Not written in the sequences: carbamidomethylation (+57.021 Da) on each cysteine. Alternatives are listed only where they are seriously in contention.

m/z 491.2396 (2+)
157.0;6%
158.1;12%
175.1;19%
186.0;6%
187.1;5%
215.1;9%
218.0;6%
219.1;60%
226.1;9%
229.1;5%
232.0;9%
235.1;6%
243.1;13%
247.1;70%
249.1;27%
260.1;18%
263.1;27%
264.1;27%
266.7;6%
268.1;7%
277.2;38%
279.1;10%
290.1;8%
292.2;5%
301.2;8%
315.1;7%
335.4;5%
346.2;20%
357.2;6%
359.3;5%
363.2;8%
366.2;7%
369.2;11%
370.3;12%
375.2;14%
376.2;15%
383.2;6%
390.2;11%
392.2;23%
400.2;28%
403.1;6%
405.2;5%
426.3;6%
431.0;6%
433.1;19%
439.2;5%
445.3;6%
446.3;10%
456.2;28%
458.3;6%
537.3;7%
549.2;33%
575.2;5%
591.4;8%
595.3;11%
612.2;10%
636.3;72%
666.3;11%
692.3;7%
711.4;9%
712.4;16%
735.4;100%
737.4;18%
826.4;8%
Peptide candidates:
1. FVVSGSDDR (0.99)
Mods: none; Molecular formula: C41H64N12O16; Theoretical neutral mass: 980.4563 Da; Matched intensity: 42%; Cleavages seen: 6 of 8; Measured neutral mass: 980.465 Da; Stretches of unproven order: F1-V2, G5-S6
Fragment annotation:
  157.0 y1-H2O
  175.1 y1
  219.1 a2
  229.1 b2-H2O
  247.1 b2
  290.1 y2
  346.2 b3
  405.2 y3
  433.1 b4
  549.2 y5
  636.3 y6
  692.3 b7
  735.4 y7

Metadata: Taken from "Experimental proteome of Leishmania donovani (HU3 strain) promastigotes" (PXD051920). This one is from Leishmania donovani. Experimental condition: strain: HU3; material: promastigote cells; time: mid-logarithmic growth phase; medium: RPMI with 10% fetal bovine serum and hemin. The peptides come from proteins digested with trypsin. Data were collected on LTQ Orbitrap Velos. Expect fragment mass errors of up to 0.5 m/z.